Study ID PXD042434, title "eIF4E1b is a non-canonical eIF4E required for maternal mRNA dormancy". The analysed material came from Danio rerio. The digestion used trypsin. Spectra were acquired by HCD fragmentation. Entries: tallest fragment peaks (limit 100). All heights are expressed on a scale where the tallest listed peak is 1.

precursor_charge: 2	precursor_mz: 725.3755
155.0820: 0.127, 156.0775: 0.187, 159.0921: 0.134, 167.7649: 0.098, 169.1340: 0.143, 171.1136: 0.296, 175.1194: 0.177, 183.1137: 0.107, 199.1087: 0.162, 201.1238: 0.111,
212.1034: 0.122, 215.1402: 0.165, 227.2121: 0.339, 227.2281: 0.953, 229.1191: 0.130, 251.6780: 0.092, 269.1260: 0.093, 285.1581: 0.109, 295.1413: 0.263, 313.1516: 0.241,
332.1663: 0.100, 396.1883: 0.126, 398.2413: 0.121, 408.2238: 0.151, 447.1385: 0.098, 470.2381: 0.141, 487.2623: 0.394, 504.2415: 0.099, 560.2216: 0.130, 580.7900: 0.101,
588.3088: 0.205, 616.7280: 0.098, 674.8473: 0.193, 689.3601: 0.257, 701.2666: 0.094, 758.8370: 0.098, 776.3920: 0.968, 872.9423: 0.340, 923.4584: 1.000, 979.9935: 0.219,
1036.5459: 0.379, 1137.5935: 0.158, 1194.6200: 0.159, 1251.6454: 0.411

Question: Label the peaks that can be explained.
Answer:
  175.12 y(1)+ +R
  487.26 y(5)+
  588.31 y(6)+ +T
  689.36 y(7)+ +T
  776.39 y(8)+ +S
  923.46 y(9)+ +F
  1036.55 y(10)+ +L
  1137.59 y(11)+ +T
  1194.62 y(12)+ +G
  1251.65 y(13)+ +G
  674.85 y(14)++ +P
  199.11 b(2)+ +TP
  313.15 b(4)+ +GG
  470.24 y(5)-NH3+
  295.14 b(4)-H2O+
  396.19 b(5)-H2O+
  171.11 a(2)+
  285.16 a(4)+
  155.08 int PG
  212.10 int PGG
  215.14 int TL

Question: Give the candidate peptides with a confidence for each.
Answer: TPGGTLFSTTPGGTR
Assignment confidence: 0.99
Could also be: none found

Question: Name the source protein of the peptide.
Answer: Eukaryotic translation initiation factor 4E-binding protein 3-like (eif4ebp3l, Q98TT6), residues 33 to 47 (other genes whose proteins hold it: 2).

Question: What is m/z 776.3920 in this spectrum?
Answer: That's y(8)+ at m/z 776.3920, in other words the last 8 residues (STTPGGTR), charge 1+.

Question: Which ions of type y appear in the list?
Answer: y1, y5, y6, y7, y8, y9, y10, y11, y12, y13 and y14.